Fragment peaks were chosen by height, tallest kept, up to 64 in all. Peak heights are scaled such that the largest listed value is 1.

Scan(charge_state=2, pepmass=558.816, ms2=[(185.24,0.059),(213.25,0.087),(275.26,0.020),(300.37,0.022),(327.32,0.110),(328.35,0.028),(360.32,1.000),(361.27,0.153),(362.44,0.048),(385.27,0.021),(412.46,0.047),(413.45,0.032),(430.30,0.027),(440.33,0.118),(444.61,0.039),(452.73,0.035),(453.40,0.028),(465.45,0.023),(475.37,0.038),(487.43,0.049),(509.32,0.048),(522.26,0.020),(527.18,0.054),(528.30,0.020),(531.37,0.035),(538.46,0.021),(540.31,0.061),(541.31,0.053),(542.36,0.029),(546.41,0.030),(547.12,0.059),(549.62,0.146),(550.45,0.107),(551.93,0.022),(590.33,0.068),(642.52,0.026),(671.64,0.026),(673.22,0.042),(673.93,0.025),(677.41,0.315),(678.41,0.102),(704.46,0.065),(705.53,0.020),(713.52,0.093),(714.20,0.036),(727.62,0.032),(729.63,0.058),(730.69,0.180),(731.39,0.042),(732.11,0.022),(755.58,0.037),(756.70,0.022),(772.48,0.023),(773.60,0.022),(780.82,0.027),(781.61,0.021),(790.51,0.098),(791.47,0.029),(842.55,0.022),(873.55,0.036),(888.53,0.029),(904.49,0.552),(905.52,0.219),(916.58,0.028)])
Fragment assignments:
| m/z | ion |
|---|---|
| 185.24 | a(2) |
| 213.25 | b(2) |
| 275.26 | y(3) |
| 327.32 | b(3) |
| 440.33 | b(4) |
| 475.37 | y(5) |
| 549.62 | precursor-H2O 2+ |
| 590.33 | y(6) |
| 642.52 | b(6) |
| 677.41 | y(7) |
| 678.41 | y(7) M+1 |
| 755.58 | b(7) |
| 756.70 | b(7) M+1 |
| 772.48 | y(8)-H2O |
| 790.51 | y(8) |
| 791.47 | y(8) M+1 |
| 842.55 | b(8) |
| 904.49 | y(9) |
| 905.52 | y(9) M+1 |
Candidate: VINLSDISAGK, 99%
Formula: C48H85N13O17 | Intensity explained: 42% | Bonds covered: 7 of 10 | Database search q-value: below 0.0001 | Measured neutral mass: 1115.617 Da

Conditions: Organisms in this study: Bathymodiolus thermophilus and Bathymodiolus azoricus. Sample conditions: material: gill tissue. Protease for the digest: trypsin. Low-resolution MS/MS; allow 0.5 m/z on fragment masses.